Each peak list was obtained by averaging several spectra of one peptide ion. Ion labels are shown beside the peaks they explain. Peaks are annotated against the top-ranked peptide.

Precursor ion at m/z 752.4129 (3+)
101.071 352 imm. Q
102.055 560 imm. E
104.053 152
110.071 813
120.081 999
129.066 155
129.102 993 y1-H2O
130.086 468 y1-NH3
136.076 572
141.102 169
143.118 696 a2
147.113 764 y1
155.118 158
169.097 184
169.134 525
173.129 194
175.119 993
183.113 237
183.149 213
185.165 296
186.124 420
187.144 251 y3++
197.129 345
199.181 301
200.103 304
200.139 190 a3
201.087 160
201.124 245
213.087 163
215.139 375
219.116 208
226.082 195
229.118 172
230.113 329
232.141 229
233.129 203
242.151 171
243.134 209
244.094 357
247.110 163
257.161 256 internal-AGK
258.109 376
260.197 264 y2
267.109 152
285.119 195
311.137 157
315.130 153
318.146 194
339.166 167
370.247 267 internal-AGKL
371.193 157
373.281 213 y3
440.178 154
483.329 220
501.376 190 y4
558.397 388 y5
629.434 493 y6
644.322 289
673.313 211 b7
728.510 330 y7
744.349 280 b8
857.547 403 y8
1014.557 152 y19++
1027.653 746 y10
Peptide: IGGSTQEAQENIGLEVAGKLIK (0.99)
Modified residues: none
Matched intensity: 41%
Cleavages seen: 12 of 21

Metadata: Sample species: Escherichia coli. Acquired with HCD fragmentation.